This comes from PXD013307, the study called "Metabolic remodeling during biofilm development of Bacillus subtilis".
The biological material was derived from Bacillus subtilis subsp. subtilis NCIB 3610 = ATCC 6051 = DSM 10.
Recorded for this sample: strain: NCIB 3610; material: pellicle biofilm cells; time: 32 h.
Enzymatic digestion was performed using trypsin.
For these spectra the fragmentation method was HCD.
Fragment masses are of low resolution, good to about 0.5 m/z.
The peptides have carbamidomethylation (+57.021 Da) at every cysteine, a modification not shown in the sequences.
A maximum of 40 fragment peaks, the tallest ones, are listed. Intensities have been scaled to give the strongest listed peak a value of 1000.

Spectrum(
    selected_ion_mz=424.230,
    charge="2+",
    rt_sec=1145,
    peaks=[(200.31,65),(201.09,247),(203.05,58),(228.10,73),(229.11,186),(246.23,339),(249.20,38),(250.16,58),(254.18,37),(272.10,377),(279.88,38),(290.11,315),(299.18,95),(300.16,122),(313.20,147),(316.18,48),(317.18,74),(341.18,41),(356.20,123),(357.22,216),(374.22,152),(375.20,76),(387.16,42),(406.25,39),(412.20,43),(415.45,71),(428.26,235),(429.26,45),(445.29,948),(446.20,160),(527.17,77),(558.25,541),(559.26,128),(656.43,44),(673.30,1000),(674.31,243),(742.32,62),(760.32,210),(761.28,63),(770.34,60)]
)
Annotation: {"y6": 673.30, "y4": 445.29, "y5": 558.25, "b3-H2O": 272.10, "y2": 246.23, "b3": 290.11, "y6 M+1": 674.31, "y4-NH3": 428.26, "y3-NH3": 357.22, "y7": 760.32, "y2-NH3": 229.11, "y4 M+1": 446.20, "y3": 374.22, "y5 M+1": 559.26, "y3-H2O": 356.20, "y2-H2O": 228.10, "y7 M+1": 761.28, "y7-H2O": 742.32, "y4-NH3 M+1": 429.26, "y6-NH3": 656.43, "y5^2": 279.88}
Likeliest peptide: SSDIAQVK
Reliability: almost certain
Could also be: none in contention
Explained intensity: 79%
Cleavages seen: 6 of 7
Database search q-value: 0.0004
From protein: Uncharacterized lipoprotein YcdA (ycdA, O34538)
Protein's organism: Bacillus subtilis
Order not shown by the fragments: V7-K8